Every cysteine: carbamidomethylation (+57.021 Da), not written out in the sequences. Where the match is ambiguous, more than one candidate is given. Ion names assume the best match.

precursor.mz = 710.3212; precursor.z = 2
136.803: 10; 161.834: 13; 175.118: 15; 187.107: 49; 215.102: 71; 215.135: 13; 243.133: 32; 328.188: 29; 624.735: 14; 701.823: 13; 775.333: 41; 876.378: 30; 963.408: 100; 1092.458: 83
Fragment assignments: 175.118 = y1 +R; 775.333 = y7; 876.378 = y8 +T; 963.408 = y9 +S; 1092.458 = y10 +E; 215.102 = b2 +DV; 328.188 = b3 +I; 187.107 = a2; 243.133 = internal IE
Rank 1: DVIESTGNDENAR (high)
PTMs: none | Monoisotopic mass: 1418.6274 Da | Intensity explained: 88% | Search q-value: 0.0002 | Protein match: Gamma tubulin complex component protein N-terminal domain-containing protein (gip-1, Q8ITY3) | Location: 833-845 | Organism: Caenorhabditis elegans | Precursor neutral mass: 1418.628 Da | Order taken from the database: D1-V2, G7-A12

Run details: Taxon: Caenorhabditis elegans. Experimental condition: material: embryos; treatment: heat stress (26 °C); extract: GFP-Trap immunoprecipitation. Proteolysis: trypsin. MS instrument: Orbitrap Exploris 480 | fragmentation: HCD.